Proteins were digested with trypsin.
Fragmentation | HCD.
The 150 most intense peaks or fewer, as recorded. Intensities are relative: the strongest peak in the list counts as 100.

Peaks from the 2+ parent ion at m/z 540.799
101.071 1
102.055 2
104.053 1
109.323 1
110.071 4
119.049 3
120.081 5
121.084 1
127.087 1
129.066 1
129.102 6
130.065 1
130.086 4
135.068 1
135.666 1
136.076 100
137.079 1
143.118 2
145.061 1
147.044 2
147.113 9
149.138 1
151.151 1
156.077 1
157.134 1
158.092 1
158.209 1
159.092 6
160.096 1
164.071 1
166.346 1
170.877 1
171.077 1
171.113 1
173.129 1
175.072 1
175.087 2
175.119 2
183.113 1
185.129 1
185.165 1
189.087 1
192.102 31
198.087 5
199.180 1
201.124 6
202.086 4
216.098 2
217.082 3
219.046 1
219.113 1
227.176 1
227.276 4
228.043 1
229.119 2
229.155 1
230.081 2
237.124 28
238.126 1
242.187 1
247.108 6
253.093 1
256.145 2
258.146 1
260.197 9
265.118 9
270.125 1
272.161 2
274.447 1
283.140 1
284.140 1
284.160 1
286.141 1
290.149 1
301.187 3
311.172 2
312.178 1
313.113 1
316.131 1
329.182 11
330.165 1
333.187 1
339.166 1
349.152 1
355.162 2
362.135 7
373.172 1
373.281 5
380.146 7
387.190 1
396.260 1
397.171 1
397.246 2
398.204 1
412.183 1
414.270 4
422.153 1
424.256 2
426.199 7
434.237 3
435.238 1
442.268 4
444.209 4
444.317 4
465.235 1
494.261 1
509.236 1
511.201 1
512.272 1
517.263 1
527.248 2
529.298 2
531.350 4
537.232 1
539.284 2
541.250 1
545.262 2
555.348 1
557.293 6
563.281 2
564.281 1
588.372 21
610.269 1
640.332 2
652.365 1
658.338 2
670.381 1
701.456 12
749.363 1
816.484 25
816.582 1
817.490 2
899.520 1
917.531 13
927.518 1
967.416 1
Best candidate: YTDIGSALLK
Chance of being right: 99%
Other candidates: nothing close
Chemical formula: C49H81N11O16 | Share of listed intensity explained: 65% | Cleavages seen: 9 of 9 | Precursor neutral mass: 1079.583 Da | Order not fixed by the main ion series: none
Labelled peaks: 147.113 (y1), 260.197 (y2), 373.281 (y3), 444.317 (y4), 531.350 (y5), 588.372 (y6), 701.456 (y7), 816.484 (y8), 917.531 (y9), 265.118 (b2), 380.146 (b3), 129.102 (y1-H2O), 130.086 (y1-NH3), 242.187 (y2-H2O), 899.520 (y9-H2O), 247.108 (b2-H2O), 362.135 (b3-H2O), 237.124 (a2), 143.118 (IG-CO internal), 145.061 (GS internal), 157.134 (AL-CO internal), 171.113 (IG internal), 185.129 (AL internal), 189.087 (TD-CO internal), 198.087 (GSA-H2O internal), 199.180 (LL-CO internal), 201.124 (DI-CO internal), 216.098 (GSA internal), 217.082 (TD internal), 227.176 (LL internal), 229.119 (DI internal), 258.146 (IGS internal), 272.161 (SAL internal), 286.141 (DIG internal), 329.182 (IGSA internal), 330.165 (TDI internal), 373.172 (DIGS internal), 387.190 (TDIG internal), 136.076 (immonium Y), 137.079 (immonium Y M+1), 238.126 (a2 M+1), 817.490 (y8 M+1)